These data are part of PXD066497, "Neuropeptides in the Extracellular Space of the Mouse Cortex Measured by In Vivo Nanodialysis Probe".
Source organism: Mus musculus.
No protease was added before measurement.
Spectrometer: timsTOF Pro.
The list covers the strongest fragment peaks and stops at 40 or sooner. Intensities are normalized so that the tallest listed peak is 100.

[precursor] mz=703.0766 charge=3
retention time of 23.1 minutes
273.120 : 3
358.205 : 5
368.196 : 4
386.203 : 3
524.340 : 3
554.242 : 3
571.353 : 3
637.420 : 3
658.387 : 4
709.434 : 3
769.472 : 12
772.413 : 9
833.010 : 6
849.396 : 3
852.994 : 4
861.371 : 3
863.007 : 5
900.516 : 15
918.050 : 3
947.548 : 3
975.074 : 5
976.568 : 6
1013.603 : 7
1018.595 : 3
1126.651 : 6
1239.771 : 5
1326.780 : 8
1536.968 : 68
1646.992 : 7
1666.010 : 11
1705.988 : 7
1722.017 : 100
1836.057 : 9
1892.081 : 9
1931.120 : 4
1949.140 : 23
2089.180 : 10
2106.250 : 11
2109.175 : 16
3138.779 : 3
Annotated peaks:
mz,ion
1722.02,y16
1536.97,y14
1949.14,y19
900.52,y8
772.41,y7
1326.78,y12
1646.99,y15-H2O
1013.60,y9
833.01,y15(2+)
1239.77,y11
358.21,a5
975.07,y19(2+)
1931.12,y19-H2O
852.99,y16-NH3(2+)
658.39,y6
368.20,b5-H2O
386.20,b5
273.12,b4
637.42,int PLSLLL
918.05,y17(2+)
524.34,int PLSLL
1018.60,y20(2+)
571.35,y5
Call: ASGGIGQPLSLLLKNSPLVSR - 0.99
Modifications: none
Monoisotopic mass: 2106.2161 Da
Precursor error: -3.8 ppm
Intensity explained: 71%
Backbone bonds with an ion: 13 of 20
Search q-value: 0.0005
From protein: Malate dehydrogenase, mitochondrial (Mdh2, P08249)
Residues: 32-52
Organism: Mus musculus
Neutral mass: 2106.208 Da
Stretches of unproven order: P8-L9, P17-R21